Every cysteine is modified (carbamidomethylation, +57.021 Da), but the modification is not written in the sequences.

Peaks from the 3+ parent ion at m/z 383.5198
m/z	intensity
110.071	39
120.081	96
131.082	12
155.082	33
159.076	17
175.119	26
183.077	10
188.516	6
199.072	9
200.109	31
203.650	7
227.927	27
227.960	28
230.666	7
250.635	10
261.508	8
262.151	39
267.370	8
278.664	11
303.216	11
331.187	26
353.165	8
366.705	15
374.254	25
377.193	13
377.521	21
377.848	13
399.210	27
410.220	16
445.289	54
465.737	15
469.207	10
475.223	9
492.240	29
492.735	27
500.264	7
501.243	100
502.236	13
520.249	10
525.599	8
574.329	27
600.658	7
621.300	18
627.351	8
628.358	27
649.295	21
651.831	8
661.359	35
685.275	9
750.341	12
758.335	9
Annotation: 175.12 (y1 +R), 262.15 (y2 +S), 399.21 (y3 +H), 200.11 (y3 2+), 250.64 (y4 2+ +T), 501.24 (y8 2+), 520.25 (b4), 649.30 (b5 +E), 750.34 (b6 +T), 492.24 (y8-H2O 2+), 502.24 (b4-H2O), 621.30 (a5), 377.52 (precursor-H2O 3+), 377.85 (precursor-NH3 3+), 110.07 (Imm-H), 120.08 (Imm-F)
Assignment: FSREETHSR (0.99)
Modified residues: none; Formula: C47H73N17O17; Theoretical neutral mass: 1147.5370 Da; Bond coverage: 6 of 8; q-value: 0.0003; Neutral mass: 1147.538 Da; Residues whose order the peaks leave open: S2-E4
Another precursor seems to contribute: QAESASEAAKR (3+, m/z 383.20): 303.22 (y2), 374.25 (y3), 445.29 (y4), 574.33 (y5), 661.36 (y6)

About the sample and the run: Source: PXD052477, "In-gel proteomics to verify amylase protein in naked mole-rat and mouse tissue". The study's record names Mus musculus and Heterocephalus glaber. Conditions of this sample: extract: in-gel tryptic digest. The sample was digested using trypsin. How were the spectra acquired? On Orbitrap Exploris 480, using HCD.